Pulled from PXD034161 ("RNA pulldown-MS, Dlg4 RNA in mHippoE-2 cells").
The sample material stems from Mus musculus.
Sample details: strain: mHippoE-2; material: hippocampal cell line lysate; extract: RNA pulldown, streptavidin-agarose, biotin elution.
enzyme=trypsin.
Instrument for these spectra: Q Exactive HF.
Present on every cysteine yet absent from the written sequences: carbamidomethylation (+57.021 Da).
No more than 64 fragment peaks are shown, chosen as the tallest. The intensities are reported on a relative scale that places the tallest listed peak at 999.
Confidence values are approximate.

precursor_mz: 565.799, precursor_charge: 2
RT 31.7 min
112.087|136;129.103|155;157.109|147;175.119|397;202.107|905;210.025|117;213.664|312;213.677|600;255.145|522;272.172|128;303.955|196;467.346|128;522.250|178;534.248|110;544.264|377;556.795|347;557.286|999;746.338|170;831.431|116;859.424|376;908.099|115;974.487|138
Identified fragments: 175.119 y1+ | 272.172 y2+ | 974.487 y10+ | 746.338 b8+ | 859.424 b9+ | 157.109 y1-H2O+ | 255.145 y2-NH3+ | 831.431 a9+ | 556.795 parent-H2O++ | 557.286 parent-NH3++ | 112.087 immonium R-NH3
Proposed sequence: RGSSAESALPR
P(correct): 0.90
Modifications: none
Molecular formula: C45H79N17O17
Calculated monoisotopic mass: 1129.5840 Da
Cleavages seen: 4 of 10
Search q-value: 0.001
Stretches of unproven order: G2-A8